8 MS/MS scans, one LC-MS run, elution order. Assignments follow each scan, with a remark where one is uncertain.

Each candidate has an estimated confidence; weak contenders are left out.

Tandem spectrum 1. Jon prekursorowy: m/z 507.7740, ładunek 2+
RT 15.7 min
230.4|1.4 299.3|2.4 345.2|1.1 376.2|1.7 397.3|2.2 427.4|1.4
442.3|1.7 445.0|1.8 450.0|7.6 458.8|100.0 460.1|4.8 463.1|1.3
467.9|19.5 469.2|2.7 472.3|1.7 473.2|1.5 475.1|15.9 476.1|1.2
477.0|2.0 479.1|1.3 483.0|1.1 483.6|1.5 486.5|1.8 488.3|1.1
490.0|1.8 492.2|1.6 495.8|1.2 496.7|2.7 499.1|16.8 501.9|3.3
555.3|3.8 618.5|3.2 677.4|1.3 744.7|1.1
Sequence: none found

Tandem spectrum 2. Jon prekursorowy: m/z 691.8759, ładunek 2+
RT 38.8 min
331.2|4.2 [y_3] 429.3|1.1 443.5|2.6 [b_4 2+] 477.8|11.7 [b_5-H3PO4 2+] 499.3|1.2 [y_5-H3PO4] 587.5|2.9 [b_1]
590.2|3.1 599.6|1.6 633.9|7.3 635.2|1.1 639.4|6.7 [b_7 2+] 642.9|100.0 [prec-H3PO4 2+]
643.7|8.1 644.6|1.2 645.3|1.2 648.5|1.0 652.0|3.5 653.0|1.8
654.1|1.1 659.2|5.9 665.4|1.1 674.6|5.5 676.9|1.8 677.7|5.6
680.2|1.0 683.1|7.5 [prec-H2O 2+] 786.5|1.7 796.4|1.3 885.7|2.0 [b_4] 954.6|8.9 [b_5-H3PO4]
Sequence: [TMT6plex]-K[TMT6plex]AQVS[Phospho]PQS (confidence 0.80)

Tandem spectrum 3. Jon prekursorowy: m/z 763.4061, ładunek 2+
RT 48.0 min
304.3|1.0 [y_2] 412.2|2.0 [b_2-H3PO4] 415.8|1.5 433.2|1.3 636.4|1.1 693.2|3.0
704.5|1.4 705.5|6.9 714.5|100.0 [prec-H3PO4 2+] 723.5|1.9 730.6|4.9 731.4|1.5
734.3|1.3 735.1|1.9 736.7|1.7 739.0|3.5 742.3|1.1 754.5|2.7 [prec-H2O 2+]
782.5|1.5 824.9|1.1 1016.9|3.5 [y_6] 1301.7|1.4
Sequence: [TMT6plex]-IS[Phospho]PK[TMT6plex]EEER (confidence 0.40)

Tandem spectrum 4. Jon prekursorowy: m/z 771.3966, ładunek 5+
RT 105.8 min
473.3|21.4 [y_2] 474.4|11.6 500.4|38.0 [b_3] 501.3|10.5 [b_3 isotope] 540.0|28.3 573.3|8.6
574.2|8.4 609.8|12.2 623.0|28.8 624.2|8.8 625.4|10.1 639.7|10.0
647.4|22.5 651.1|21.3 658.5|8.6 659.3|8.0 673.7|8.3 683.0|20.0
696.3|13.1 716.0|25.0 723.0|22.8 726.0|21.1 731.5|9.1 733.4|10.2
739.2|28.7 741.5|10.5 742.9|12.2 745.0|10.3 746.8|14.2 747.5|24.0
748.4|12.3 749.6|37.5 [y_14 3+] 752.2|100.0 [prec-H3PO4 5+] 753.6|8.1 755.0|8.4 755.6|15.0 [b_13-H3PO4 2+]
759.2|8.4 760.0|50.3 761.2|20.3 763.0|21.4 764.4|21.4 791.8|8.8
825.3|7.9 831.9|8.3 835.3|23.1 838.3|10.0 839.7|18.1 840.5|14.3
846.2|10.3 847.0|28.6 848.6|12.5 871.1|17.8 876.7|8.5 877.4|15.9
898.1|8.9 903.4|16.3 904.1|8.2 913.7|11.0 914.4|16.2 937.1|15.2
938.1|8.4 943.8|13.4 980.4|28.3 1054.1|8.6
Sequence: [TMT6plex]-AAQPPTETAES[Phospho]SQAEEEK[TMT6plex]DAVDEAK[TMT6plex]PK[TMT6plex] (confidence 0.25); alternatively [TMT6plex]-AAQPPTETAESS[Phospho]QAEEEK[TMT6plex]DAVDEAK[TMT6plex]PK[TMT6plex] (confidence 0.25); alternatively [TMT6plex]-AAQPPT[Phospho]ETAESSQAEEEK[TMT6plex]DAVDEAK[TMT6plex]PK[TMT6plex] (confidence 0.20); alternatively [TMT6plex]-AAQPPTET[Phospho]AESSQAEEEK[TMT6plex]DAVDEAK[TMT6plex]PK[TMT6plex] (confidence 0.20)
The peaks do not settle the modification site.

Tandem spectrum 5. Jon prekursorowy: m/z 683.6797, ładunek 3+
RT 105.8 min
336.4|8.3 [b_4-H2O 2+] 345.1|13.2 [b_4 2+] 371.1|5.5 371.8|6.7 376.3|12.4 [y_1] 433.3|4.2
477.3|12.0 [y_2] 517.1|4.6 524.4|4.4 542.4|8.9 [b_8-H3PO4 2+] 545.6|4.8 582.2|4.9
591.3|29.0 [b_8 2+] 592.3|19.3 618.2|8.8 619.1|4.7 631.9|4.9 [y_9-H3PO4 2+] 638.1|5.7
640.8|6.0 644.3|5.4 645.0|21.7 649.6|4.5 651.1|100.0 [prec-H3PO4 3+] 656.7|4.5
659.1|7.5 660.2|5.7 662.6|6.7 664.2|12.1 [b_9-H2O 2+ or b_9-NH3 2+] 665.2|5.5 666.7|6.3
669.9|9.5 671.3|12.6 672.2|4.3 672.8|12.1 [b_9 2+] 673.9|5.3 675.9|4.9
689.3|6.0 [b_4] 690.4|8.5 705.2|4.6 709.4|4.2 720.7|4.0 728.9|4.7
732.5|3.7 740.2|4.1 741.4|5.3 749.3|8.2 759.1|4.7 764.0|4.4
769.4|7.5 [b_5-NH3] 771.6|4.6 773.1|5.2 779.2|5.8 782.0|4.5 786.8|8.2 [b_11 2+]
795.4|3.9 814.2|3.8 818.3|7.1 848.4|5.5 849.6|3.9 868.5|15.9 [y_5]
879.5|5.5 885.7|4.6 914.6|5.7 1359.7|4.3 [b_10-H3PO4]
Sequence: [TMT6plex]-RSSEPS[Phospho]IDYLDTK[TMT6plex] (confidence 0.70); alternatively [TMT6plex]-RS[Phospho]SEPSIDYLDTK[TMT6plex] (confidence 0.10); alternatively [TMT6plex]-RSS[Phospho]EPSIDYLDTK[TMT6plex] (confidence 0.05)
The peaks do not settle the modification site.

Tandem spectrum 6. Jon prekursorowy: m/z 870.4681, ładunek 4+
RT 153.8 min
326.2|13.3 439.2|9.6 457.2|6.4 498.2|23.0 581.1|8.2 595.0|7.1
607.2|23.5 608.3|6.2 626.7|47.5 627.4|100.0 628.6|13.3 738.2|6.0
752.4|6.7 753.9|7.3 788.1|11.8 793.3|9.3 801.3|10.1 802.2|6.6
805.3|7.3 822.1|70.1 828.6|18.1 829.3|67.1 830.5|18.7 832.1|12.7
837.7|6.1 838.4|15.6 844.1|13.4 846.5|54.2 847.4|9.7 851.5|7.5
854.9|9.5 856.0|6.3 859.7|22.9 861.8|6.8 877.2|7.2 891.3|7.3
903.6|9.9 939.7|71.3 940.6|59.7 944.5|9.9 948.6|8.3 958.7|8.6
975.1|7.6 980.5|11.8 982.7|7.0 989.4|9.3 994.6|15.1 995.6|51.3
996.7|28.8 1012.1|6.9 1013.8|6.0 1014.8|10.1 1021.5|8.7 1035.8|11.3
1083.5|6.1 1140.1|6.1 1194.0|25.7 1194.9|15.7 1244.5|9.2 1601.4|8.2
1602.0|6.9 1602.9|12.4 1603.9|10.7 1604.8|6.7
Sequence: unidentified

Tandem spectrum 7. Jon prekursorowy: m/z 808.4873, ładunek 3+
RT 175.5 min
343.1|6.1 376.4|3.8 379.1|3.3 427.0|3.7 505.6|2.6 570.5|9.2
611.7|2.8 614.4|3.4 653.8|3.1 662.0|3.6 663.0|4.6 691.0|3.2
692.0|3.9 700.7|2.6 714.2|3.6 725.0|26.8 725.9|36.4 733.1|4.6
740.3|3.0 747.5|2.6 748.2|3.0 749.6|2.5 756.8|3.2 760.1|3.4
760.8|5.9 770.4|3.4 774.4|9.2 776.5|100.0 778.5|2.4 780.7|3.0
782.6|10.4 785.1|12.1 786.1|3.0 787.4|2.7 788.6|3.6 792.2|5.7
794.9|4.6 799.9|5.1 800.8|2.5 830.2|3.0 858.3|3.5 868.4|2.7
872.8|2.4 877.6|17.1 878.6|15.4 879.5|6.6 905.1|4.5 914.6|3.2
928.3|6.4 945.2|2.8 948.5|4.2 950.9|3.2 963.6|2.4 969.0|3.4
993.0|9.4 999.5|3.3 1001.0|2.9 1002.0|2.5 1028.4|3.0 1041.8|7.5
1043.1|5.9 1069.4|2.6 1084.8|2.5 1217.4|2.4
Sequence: not identified

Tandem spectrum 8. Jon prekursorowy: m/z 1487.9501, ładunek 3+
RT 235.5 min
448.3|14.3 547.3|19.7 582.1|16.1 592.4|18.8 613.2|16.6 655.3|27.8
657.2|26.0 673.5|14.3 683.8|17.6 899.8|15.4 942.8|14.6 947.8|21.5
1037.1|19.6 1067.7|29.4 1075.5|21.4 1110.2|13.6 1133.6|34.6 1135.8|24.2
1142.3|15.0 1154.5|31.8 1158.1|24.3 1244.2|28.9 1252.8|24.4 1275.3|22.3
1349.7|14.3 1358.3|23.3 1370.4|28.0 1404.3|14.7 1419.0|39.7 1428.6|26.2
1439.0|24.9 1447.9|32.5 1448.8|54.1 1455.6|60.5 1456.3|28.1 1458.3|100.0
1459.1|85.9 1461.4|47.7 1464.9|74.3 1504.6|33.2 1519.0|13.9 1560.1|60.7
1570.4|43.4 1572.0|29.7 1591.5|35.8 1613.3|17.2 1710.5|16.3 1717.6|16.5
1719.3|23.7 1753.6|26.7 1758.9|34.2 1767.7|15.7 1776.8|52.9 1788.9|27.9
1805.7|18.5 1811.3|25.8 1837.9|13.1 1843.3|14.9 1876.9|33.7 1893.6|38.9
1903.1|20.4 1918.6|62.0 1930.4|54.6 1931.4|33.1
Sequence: no peptide assigned

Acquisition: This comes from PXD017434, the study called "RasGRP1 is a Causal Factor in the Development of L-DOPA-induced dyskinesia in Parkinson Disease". This sample is of Mus musculus origin. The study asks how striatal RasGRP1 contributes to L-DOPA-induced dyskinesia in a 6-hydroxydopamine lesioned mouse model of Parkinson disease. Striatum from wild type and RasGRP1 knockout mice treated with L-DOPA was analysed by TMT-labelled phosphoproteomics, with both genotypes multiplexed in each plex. Conditions of this sample: material: striatum; treatment: L-DOPA; extract: phosphopeptide enrichment (Fe-NTA). The digesting enzyme was trypsin. The peptide ions were fragmented by CID; the mass spectrometer was Orbitrap Fusion. Fragment m/z values are accurate only to about 0.5.